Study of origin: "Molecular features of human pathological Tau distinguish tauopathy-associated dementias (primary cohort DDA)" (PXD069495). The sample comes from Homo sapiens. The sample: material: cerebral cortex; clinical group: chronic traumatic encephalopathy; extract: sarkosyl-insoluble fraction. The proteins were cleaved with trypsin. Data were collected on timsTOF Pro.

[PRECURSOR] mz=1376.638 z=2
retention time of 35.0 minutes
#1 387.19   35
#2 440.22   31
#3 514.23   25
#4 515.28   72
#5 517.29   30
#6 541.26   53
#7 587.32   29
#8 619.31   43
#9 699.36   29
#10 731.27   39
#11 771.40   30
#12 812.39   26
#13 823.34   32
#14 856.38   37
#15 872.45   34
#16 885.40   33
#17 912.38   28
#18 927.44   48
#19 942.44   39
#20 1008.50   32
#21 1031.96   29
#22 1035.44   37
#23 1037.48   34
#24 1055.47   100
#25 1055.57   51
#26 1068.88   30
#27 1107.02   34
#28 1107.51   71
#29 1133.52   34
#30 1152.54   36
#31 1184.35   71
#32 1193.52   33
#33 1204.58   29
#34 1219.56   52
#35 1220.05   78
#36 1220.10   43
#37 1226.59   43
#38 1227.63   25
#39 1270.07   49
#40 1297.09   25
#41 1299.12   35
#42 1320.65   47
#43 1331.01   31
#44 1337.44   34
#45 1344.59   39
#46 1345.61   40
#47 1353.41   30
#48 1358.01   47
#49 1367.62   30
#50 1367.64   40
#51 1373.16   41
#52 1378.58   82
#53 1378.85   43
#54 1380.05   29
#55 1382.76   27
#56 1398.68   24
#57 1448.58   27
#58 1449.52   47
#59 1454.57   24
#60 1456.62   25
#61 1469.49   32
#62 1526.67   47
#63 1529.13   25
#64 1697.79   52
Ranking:
#1 AAATPEPAM(ox)AQPDSTAPEGATGQAPPSSK | highly likely
Backbone bonds with an ion: 12 of 28 | Protein's organism: Homo sapiens | Precursor neutral mass: 2751.261 Da
Fragment matches:
* 515.28 = y5
* 541.26 = b6
* 771.40 = y8
* 856.38 = b9
* 872.45 = y9
* 927.44 = b10
* 1037.48 = b11-18
* 1055.47 = b11
* 1152.54 = b12
* 1219.56 = y25^2
* 1226.59 = y13
* 1270.07 = y26^2
* 1297.09 = y27-17^2
* 1367.64 = p-18^2
* 1398.68 = y15
* 1526.67 = b16
* 1697.79 = y18